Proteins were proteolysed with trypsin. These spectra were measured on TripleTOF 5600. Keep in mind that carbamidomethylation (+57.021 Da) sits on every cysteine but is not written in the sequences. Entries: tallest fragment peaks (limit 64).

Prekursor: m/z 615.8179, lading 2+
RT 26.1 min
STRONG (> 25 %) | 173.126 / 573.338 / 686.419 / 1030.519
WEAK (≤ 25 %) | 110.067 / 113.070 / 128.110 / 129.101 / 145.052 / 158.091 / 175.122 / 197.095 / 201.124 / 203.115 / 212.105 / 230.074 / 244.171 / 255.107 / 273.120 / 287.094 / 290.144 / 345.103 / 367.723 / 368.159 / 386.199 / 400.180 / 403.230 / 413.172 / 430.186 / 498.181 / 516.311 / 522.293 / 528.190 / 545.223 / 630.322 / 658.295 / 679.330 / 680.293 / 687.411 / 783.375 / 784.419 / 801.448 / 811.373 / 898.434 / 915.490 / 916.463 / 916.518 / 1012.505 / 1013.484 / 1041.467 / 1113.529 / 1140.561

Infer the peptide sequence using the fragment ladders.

The 2+ precursor ion, m/z 615.8179, has neutral mass 1229.621 Da.

We read the y series from the C-terminus, starting from water plus a proton (19.018):
y1 175.122: +156.104 = R
y2 290.144: +115.022 = D
y3 403.230: +113.086 = L/I
y4 516.311: +113.081 = L/I
y5 573.338: +57.027 = G
y6 686.419: +113.081 = L/I
y7 801.448: +115.029 = D
y8 915.490: +114.042 = N
y9 1030.519: +115.029 = D
Gap between the last y ion and the whole peptide (MH+): 200.11 = a mass that would fit L/I + S, or T + V

b series, read from the N-terminus, beginning at a proton (1.007):
b2 201.124: +200.117 = a mass that would fit L/I + S, or T + V
b4 430.186: +229.062 = a mass that would fit D + N
b5 545.223: +115.037 = D
b6 658.295: +113.072 = L/I

The steps fix [200.117]DNDLGLLDR, where a mass stands for residues that they leave open. I and L are not distinguished.

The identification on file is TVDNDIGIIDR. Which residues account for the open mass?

The gap of 200.117 is TV, calculated 200.116.
The peptide's calculated mass is 1229.625 Da.

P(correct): 99%
Fragment ions:
158.091: y1-17
173.126: a2
175.122: y1
201.124: b2
273.120: y2-17
290.144: y2
345.103: int DND
386.199: y3-17
400.180: int NDIG
403.230: y3
413.172: b4-17
430.186: b4
516.311: y4
528.190: b5-17
545.223: b5
573.338: y5
658.295: b6
686.419: y6
784.419: y7-17
801.448: y7
811.373: b8-17
915.490: y8
1012.505: y9-18
1013.484: y9-17
1030.519: y9